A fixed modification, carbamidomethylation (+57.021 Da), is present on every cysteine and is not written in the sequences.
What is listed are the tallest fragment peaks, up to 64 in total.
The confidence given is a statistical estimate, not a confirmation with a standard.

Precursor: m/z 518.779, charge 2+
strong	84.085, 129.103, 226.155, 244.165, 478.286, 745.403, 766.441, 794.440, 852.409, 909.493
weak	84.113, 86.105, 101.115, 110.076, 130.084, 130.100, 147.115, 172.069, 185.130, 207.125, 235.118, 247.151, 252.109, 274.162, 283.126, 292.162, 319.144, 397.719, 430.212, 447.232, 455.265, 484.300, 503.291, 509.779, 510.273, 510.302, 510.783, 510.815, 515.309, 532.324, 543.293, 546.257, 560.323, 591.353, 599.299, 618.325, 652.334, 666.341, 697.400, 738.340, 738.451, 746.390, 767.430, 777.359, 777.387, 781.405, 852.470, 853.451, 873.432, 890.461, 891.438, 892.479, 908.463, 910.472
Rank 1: KYFNHSLK (prob. 0.99)
Mods: none
Molecular formula: C49H73N13O12
Theoretical neutral mass: 1035.5502 Da
Matched intensity: 22%
Bond coverage: 5 of 7
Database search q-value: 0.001
Protein: Methionine--tRNA ligase (metG, P56127)
Residues: 370-377
Protein's organism: Helicobacter pylori
Order taken from the database: F3-N4, H5-S6
Assignments:
| m/z | ion |
|---|---|
| 129.103 | y1-H2O |
| 130.084 | y1-NH3 |
| 147.115 | y1 |
| 274.162 | b2-H2O |
| 292.162 | b2 |
| 484.300 | y4 |
| 509.779 | parent-H2O²⁺ |
| 510.273 | parent-NH3²⁺ |
| 510.783 | parent-NH3²⁺ 13C |
| 745.403 | y6 |
| 777.359 | b6 |
| 873.432 | b7-NH3 |
| 890.461 | b7 |
| 891.438 | y7-NH3 |
| 908.463 | y7 |

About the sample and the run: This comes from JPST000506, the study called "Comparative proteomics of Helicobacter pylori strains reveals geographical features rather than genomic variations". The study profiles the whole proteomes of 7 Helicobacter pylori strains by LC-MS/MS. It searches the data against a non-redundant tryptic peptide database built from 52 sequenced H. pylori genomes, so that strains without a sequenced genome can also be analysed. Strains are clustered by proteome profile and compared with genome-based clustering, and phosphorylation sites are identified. Recorded for this sample: organism: Helicobacter pylori. The protease here was trypsin.